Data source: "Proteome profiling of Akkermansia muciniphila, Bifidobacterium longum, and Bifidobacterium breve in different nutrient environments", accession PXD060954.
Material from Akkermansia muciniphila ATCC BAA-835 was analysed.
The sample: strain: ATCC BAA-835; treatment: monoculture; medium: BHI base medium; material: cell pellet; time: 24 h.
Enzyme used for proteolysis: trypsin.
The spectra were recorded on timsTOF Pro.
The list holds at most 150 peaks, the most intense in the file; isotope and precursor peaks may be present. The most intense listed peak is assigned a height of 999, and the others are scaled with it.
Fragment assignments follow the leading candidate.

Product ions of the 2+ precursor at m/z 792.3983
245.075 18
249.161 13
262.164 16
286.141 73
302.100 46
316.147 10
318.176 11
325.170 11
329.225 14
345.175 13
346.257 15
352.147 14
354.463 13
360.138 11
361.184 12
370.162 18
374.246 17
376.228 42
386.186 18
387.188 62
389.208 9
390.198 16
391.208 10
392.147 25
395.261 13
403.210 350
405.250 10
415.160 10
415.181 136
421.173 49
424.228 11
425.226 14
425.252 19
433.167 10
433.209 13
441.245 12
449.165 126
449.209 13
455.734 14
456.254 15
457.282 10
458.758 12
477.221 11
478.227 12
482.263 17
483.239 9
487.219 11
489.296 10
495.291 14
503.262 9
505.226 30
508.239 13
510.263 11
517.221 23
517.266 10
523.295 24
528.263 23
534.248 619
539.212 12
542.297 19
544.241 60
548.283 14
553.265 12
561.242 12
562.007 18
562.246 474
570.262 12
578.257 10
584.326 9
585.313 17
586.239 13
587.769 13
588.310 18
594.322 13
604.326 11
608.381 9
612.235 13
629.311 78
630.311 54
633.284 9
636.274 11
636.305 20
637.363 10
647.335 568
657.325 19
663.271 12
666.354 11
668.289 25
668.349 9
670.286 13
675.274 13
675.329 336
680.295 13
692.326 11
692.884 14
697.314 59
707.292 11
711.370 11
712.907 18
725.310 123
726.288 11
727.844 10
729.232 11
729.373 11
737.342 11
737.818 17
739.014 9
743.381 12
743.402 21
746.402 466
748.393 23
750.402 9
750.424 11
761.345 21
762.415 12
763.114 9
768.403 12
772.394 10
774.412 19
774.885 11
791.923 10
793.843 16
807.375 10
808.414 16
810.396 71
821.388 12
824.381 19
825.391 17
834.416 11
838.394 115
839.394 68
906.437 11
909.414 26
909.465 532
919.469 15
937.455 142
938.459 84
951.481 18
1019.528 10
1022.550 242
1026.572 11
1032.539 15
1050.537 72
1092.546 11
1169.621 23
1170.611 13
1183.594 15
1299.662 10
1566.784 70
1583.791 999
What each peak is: 403.210 y3+, 534.248 y4+, 647.335 y5+, 746.402 y6+, 909.465 y7+, 1022.550 y8+, 1169.621 y9+, 585.313 y9++, 286.141 b3+, 415.181 b4+, 562.246 b5+, 675.329 b6+, 838.394 b7+, 937.455 b8+, 1050.537 b9+, 386.186 y3-NH3+, 517.221 y4-NH3+, 729.373 y6-NH3+, 503.262 y8-NH3++, 544.241 b5-H2O+, 657.325 b6-H2O+, 1032.539 b9-H2O+, 387.188 a4+, 810.396 a7+, 1583.791 precursor+, 245.075 internal DE, 302.100 internal GDE, 360.138 internal MPM, 390.198 internal EFL, 392.147 internal DEF, 449.165 internal GDEF, 505.226 internal DEFL, 553.265 internal EFLY, 839.394 b7+ iso1, 938.459 b8+ iso1
Best hit: IGDEFLYVLMPMR, probability 99%
Mods: none; Chemical formula: C73H114N16O19S2; Theoretical neutral mass: 1582.7888 Da; Mass error: -4.2 ppm; Bond coverage: 8 of 12; Source protein: Beta sliding clamp (Amuc_0816, B2UQB4); Protein positions: 351-363; Precursor neutral mass: 1582.782 Da